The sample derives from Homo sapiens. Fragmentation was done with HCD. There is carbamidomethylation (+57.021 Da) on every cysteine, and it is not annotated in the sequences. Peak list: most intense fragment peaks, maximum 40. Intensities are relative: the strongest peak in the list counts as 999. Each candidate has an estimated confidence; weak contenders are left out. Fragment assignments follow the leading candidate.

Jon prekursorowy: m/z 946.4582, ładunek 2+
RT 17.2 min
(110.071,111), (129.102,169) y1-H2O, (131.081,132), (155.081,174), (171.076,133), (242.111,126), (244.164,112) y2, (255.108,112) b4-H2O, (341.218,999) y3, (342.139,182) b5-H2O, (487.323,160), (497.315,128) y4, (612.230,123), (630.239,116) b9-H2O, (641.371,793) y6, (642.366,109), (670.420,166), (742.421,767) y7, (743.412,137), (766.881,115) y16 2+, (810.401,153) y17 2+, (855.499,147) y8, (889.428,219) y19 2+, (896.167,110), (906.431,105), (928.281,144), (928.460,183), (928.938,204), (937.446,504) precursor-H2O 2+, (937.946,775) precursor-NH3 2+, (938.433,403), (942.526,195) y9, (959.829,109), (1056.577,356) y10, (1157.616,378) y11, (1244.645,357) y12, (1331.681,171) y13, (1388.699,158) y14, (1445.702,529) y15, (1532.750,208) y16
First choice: GGGTSSGGSSTNSLTGSRPPK
Match confidence: 99%
Lower-ranked matches: n/a
Calculated monoisotopic mass: 1890.9031 Da; Precursor error: -0.7 ppm; Bonds covered: 16 of 20; Precursor neutral mass: 1890.902 Da; Stretches of unproven order: G3-T4, G16-S17, P20-K21